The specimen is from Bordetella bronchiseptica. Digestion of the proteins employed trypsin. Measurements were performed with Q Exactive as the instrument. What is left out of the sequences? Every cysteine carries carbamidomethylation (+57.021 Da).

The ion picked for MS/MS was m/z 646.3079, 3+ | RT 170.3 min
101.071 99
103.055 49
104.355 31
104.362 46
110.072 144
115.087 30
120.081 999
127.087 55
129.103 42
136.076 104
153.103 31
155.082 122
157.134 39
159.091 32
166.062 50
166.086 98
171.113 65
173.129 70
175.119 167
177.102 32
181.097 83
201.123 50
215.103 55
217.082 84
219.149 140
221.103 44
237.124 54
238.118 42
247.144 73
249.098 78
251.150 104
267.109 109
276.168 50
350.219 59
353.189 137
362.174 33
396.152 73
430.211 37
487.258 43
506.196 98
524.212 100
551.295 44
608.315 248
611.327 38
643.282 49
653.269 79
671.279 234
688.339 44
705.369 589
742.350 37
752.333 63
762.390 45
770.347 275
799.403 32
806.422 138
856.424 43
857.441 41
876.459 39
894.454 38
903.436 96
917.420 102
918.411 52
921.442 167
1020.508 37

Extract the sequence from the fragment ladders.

Precursor neutral mass is 1935.902 Da (m/z 646.3079, charge state 3+).

From the C-terminus, the y series, with water plus one proton (19.018) as its origin:
y1 175.119: +156.101 = R
y2 276.168: +101.049 = T
y4 551.295: +275.127 = maybe F + Q, or K + M(+15.99); order not shown
y5 608.315: +57.020 = G
y6 705.369: +97.054 = P
y7 806.422: +101.053 = T
y8 921.442: +115.020 = D
y9 1020.508: +99.066 = V
Interval from the last y ion to the full peptide (MH+): 916.40 = a gap of unknown composition

b-ion ladder, read starting at the N-terminus, from a single proton (1.007):
b2 267.109: +266.102 = maybe E + H; order not shown
b3 396.152: +129.043 = E
b4 524.212: +128.060 = Q
b5 671.279: +147.067 = F
b6 770.347: +99.068 = V
b7 917.420: +147.073 = F

Partial sequence: <gap 266.102>EQFVFVDTPG<gap 275.127>TR.

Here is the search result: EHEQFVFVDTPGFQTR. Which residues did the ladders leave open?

266.102: EH, 266.102 by calculation
275.127: FQ, 275.127 by calculation
Peptide mass: 1935.912 Da (calculated).

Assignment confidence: firm
Peak assignments: y1 (175.119), y2 (276.168), y4 (551.295), y5 (608.315), y6 (705.369), y6^2+ (353.189), y7 (806.422), y8 (921.442), y9 (1020.508), b2 (267.109), b3 (396.152), b4 (524.212), b5 (671.279), b6 (770.347), b7 (917.420), y6-17 (688.339), y8-18 (903.436), y13-18^2+ (762.390), b2-18 (249.098), b4-18 (506.196), b5-18 (653.269), b6-18 (752.333), a5 (643.282), a6 (742.350), int. PG-28 (127.087), int. PG (155.082), int. VD (215.103), int. DT (217.082), int. FV-28 (219.149), int. FV (247.144), int. FVD (362.174), int. PGFQ (430.211), imm. Q (101.071), imm. H (110.072), imm. F (120.081)